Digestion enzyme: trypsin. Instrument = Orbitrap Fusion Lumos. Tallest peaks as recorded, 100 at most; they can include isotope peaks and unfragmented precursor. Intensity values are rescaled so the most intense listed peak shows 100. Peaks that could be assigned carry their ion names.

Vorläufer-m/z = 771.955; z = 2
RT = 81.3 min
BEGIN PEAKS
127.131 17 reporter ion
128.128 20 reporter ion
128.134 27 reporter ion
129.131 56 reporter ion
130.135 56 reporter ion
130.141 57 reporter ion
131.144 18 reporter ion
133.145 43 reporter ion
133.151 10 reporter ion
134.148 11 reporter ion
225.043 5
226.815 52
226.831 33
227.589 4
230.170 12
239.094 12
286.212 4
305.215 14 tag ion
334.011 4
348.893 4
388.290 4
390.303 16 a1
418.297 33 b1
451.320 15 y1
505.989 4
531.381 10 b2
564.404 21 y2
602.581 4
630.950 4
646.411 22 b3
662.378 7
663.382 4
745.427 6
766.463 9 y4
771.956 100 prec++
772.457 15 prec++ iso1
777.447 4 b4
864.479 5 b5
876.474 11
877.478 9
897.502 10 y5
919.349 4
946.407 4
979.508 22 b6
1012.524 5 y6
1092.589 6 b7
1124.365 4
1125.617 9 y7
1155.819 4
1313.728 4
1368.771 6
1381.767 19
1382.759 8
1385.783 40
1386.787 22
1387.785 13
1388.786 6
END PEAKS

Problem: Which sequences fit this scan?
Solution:
1. [+304.2071]-ILDMSDLK[+304.2071] (99%)

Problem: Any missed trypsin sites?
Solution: No site was missed.

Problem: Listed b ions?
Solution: b1, b2, b3, b4, b5, b6 and b7.

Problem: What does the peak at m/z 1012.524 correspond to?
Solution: It is y6 at m/z 1012.524: the last 6 residues (DMSDLK), charge 1+.